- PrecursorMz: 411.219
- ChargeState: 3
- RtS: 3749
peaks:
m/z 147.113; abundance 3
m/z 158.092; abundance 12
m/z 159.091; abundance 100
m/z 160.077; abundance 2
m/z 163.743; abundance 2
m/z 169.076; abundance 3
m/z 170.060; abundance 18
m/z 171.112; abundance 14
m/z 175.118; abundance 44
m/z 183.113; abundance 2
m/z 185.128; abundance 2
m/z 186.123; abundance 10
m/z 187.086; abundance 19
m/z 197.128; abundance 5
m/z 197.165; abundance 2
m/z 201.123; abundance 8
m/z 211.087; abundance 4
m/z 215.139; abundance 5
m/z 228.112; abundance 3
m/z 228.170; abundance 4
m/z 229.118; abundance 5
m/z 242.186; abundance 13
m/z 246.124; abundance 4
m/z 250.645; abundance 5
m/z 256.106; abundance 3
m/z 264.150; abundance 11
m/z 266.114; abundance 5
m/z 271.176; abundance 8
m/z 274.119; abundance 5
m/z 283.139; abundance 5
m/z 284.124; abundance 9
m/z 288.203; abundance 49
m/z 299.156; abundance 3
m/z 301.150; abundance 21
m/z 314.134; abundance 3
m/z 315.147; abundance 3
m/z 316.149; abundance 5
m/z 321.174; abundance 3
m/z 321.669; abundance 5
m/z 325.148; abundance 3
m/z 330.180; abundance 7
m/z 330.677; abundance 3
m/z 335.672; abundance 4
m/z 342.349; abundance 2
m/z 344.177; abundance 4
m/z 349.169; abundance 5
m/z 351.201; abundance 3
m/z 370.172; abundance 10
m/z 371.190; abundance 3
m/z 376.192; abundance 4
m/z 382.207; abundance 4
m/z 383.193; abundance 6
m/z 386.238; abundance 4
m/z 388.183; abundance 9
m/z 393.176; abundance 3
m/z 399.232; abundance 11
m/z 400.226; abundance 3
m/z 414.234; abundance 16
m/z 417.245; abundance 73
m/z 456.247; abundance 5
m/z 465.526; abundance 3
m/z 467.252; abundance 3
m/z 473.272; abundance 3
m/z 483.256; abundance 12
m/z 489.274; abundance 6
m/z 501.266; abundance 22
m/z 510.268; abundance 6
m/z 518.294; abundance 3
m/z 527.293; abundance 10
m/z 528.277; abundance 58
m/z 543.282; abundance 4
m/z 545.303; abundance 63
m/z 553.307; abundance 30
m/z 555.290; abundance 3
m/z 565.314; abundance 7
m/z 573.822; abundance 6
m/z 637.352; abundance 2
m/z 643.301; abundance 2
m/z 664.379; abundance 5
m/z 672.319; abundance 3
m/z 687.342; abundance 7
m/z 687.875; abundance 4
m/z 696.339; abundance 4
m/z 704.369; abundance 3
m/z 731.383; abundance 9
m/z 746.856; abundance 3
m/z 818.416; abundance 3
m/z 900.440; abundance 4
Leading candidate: [Carbamidomethyl]-KDISWQELR
Confidence: 0.80
Alternatives: K[Carbamidomethyl]DISWQELR - 0.05
Positional isomers that this scan does not fully resolve.
Measured neutral mass: 1230.635 Da
Ions assigned, assuming the first: 175.118 (y1) | 288.203 (y2) | 417.245 (y3) | 545.303 (y4) | 731.383 (y5) | 818.416 (y6) | 186.123 (b1) | 301.150 (b2) | 414.234 (b3) | 501.266 (b4) | 687.342 (b5) | 344.177 (b5^2+) | 158.092 (y1-17) | 271.176 (y2-17) | 399.232 (y3-18) | 527.293 (y4-18) | 528.277 (y4-17) | 264.150 (y4-18^2+) | 283.139 (b2-18) | 284.124 (b2-17) | 483.256 (b4-18) | 386.238 (a3) | 473.272 (a4) | 183.113 (int IS-18) | 201.123 (int IS) | 229.118 (int DI) | 246.124 (int SW-28) | 256.106 (int SW-18) | 274.119 (int SW) | 315.147 (int WQ) | 316.149 (int DIS) | 371.190 (int QEL) | 159.091 (immonium W)

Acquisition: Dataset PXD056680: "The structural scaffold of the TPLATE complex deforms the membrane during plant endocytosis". The specimen is from Arabidopsis thaliana. Enzyme used for proteolysis: trypsin.